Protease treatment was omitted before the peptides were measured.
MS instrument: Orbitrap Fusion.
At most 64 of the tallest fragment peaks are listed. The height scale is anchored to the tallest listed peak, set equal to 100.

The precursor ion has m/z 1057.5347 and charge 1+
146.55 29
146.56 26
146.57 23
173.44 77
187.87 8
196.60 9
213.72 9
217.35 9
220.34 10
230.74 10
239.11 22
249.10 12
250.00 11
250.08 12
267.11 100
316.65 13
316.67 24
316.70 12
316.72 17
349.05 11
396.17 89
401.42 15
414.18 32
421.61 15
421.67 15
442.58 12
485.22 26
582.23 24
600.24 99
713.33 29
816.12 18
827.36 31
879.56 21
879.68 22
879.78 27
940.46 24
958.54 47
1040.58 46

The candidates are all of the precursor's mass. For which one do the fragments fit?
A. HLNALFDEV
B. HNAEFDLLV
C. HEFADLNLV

Final answer: C, HEFADLNLV.

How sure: 99%
Interpreted peaks: 239.11 is a_2, 267.11 is b_2, 414.18 is b_3, 485.22 is b_4, 582.23 is b_5-18, 600.24 is b_5, 713.33 is b_6, 827.36 is b_7, 940.46 is b_8